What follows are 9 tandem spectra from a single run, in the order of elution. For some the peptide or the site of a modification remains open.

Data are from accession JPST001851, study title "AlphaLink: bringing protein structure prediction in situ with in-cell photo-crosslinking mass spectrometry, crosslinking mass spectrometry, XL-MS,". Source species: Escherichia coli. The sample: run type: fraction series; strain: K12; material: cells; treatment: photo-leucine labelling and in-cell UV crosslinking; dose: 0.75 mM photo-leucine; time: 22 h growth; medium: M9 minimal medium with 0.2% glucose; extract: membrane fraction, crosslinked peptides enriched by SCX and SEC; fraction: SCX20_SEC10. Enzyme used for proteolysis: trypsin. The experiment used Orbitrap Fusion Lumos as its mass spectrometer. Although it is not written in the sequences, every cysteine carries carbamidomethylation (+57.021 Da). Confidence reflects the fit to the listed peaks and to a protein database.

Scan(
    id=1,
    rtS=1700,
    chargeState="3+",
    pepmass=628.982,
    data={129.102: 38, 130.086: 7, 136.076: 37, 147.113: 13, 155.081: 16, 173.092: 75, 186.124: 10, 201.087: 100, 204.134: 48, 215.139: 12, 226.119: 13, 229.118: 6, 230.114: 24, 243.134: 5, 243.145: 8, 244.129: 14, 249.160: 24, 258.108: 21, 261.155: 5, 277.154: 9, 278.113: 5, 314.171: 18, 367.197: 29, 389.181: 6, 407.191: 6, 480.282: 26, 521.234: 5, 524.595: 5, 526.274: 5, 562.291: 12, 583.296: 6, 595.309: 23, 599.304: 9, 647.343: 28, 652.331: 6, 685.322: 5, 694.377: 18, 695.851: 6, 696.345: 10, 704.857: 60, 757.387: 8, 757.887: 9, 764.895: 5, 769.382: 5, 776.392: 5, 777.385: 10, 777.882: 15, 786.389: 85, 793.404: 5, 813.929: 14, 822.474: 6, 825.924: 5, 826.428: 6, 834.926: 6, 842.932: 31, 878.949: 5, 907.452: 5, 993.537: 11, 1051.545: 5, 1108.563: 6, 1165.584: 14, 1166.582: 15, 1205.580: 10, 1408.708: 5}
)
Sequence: none found

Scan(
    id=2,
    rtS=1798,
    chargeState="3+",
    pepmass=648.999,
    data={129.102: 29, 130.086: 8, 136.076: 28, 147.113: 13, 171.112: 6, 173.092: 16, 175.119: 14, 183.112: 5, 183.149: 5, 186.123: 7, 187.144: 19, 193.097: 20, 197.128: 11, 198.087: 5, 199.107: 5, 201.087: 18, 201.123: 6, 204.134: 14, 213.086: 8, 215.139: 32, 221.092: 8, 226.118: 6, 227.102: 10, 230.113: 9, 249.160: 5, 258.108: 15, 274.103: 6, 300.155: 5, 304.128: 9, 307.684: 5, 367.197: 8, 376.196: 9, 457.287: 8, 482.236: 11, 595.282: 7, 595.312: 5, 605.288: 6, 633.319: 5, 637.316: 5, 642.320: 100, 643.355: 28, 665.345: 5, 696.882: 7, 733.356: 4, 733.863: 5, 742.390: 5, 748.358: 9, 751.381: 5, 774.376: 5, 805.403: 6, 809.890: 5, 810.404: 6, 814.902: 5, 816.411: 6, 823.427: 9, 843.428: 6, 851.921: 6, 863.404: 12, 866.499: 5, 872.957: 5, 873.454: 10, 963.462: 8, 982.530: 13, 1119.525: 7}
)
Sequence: NRITHEPDPEIPLGSNR 65%
Annotation: 643.36 -> y6, 175.12 -> y1, 982.53 -> y9, 482.24 -> b8(2+), 376.20 -> y3, 963.46 -> b8, 595.28 -> b10(2+), 751.38 -> b6

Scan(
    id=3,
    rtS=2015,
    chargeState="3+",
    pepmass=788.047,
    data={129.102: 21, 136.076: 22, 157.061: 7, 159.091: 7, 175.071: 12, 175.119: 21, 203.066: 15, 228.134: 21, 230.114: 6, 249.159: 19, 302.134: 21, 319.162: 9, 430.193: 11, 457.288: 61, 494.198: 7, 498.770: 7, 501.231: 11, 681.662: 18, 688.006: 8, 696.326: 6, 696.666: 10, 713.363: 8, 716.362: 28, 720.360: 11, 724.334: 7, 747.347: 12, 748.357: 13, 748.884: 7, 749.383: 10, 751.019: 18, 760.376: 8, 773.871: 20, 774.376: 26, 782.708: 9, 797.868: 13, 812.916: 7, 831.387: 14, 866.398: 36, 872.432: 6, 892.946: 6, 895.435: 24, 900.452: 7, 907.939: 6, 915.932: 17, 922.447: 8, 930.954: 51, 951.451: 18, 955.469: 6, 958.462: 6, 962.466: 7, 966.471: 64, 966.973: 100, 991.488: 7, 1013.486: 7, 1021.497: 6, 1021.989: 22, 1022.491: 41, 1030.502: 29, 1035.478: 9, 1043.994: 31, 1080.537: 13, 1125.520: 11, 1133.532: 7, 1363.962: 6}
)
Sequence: unknown

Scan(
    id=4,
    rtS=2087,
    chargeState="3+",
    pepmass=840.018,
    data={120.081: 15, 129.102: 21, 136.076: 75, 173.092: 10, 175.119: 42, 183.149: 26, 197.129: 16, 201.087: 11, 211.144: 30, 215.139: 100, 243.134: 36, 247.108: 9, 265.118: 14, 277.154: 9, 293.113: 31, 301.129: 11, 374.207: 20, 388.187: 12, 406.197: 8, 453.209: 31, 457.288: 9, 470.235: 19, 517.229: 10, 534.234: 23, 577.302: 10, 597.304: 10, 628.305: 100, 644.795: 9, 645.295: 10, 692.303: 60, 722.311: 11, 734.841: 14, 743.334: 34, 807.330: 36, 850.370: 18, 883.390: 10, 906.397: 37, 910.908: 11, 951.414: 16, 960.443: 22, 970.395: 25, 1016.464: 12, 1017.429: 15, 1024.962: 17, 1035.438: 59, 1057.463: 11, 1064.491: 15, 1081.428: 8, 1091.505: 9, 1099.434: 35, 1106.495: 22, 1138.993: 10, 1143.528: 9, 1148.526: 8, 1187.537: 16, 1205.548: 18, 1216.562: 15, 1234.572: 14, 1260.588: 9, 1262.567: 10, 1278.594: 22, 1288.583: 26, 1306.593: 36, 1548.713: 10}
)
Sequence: unassigned

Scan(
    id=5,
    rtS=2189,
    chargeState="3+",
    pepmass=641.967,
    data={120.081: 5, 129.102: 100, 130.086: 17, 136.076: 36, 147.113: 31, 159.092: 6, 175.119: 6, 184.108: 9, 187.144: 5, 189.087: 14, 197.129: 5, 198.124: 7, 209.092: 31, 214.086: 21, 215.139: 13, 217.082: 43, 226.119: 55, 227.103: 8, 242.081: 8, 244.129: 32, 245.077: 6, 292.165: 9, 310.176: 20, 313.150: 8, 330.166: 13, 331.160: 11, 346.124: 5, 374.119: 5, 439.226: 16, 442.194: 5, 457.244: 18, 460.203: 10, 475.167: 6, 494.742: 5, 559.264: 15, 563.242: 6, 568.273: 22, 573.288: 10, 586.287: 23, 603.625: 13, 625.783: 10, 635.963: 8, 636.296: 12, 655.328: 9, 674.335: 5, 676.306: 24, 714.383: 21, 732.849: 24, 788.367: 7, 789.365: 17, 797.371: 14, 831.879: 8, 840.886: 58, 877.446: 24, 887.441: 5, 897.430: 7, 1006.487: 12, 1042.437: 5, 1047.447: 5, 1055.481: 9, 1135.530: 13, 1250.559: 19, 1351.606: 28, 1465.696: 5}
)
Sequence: no reliable match

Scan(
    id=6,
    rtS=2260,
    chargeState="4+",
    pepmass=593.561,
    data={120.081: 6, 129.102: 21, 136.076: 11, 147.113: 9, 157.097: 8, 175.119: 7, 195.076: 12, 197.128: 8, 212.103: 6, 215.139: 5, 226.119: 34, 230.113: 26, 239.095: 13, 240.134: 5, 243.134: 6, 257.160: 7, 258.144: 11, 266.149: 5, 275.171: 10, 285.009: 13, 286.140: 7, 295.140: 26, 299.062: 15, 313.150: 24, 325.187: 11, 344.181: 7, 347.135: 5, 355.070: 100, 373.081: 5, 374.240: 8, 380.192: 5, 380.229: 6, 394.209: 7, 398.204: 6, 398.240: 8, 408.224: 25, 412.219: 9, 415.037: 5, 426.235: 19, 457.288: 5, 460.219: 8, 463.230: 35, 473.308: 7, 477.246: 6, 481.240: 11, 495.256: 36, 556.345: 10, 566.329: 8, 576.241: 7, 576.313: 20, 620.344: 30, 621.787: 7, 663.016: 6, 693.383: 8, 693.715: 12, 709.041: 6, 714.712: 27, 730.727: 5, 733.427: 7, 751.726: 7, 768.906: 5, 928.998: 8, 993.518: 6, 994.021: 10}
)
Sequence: no peptide assigned

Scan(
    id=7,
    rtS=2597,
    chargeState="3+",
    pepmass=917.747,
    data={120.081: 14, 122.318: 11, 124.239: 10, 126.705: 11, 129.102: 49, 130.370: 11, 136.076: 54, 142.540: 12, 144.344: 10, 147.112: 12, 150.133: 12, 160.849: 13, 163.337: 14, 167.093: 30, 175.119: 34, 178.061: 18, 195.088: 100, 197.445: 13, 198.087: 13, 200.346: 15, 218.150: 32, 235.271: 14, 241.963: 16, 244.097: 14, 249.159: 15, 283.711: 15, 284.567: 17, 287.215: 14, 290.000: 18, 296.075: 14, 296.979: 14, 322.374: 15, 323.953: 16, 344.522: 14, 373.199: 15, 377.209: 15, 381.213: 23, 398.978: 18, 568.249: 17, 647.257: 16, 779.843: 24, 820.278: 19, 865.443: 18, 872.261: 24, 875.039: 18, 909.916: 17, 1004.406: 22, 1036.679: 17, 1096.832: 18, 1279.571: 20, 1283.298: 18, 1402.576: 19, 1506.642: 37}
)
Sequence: GHSSAQYSGEIKGYDYDTYTFYAK 90%
Modifications: none; Monoisotopic mass: 2750.2136 Da; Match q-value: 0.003; Protein's organism: Escherichia coli
Annotation: 195.09 -> b2, 136.08 -> imm(Y), 129.10 -> y1-18, 1506.64 -> y12, 218.15 -> y2, 167.09 -> a2, 381.21 -> y3, 1004.41 -> b10, 568.25 -> b6, 120.08 -> imm(F), 147.11 -> y1

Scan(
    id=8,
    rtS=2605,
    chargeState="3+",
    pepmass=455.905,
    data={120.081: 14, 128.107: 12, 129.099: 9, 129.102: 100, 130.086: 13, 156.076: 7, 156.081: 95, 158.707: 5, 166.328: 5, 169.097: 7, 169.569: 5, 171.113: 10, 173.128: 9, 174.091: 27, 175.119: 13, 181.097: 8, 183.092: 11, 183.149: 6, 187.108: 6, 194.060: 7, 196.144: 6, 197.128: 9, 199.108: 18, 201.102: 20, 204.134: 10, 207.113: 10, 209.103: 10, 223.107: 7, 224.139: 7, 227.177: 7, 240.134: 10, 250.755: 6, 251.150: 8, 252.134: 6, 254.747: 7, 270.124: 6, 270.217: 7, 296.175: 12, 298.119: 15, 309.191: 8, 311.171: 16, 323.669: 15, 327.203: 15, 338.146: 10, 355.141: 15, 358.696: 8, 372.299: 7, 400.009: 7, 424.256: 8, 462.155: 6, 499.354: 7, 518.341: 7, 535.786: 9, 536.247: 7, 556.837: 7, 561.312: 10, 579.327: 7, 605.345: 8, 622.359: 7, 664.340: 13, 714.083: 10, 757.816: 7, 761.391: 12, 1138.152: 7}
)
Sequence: no confident match

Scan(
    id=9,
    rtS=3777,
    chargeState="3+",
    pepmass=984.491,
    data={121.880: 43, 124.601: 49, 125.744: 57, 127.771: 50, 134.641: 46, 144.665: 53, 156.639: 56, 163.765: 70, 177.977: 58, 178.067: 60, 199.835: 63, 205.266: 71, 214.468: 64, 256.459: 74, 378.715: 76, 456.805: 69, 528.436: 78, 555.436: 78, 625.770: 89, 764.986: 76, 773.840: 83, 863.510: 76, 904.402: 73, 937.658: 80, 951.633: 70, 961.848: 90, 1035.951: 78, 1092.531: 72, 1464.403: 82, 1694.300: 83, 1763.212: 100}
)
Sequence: unassigned